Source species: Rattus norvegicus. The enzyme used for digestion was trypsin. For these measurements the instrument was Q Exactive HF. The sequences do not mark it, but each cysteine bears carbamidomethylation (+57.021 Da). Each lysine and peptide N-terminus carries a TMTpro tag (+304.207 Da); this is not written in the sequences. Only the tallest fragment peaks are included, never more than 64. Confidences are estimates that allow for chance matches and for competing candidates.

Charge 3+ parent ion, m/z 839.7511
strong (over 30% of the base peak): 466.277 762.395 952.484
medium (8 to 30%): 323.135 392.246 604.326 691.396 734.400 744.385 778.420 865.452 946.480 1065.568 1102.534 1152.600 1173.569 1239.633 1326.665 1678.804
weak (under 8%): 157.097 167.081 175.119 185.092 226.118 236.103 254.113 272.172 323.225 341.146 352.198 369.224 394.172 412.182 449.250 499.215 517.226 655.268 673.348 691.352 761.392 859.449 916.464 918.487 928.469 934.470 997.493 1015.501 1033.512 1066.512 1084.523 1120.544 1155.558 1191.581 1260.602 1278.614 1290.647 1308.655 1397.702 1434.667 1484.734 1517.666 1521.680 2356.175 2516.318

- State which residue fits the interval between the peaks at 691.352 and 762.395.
  Here the gap is 71.043, a match for alanine (A) with its residue mass of 71.037.

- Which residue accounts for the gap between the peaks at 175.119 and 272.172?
  The observed gap, 97.053, agrees with the residue mass of proline (P), 97.053.

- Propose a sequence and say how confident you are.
  SPDSAPSSSASSSLSSSPQPPPR (99%)

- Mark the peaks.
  {"157.10": "int. PS-CO", "167.08": "int. PS-H2O", "175.12": "y1", "185.09": "int. PS", "226.12": "int. PQ", "272.17": "y2", "352.20": "y3-NH3", "369.22": "y3", "392.25": "b1", "449.25": "y4-NH3", "466.28": "y4", "517.23": "int. PSSSAS", "604.33": "b3", "673.35": "b4-H2O", "691.35": "b4", "734.40": "a5", "744.39": "b5-H2O", "761.39": "y7-NH3", "762.40": "b5", "778.42": "y7", "859.45": "b6", "865.45": "y8", "918.49": "a7", "928.47": "b7-H2O", "934.47": "y9-H2O", "946.48": "b7", "952.48": "y9", "1015.50": "b8-H2O", "1033.51": "b8", "1065.57": "y10", "1102.53": "b9-H2O", "1120.54": "b9", "1152.60": "y11", "1173.57": "b10-H2O", "1191.58": "b10", "1239.63": "y12", "1260.60": "b11-H2O", "1278.61": "b11", "1308.66": "y13-H2O", "1326.67": "y13", "1397.70": "y14", "1434.67": "b13-H2O", "1484.73": "y15"}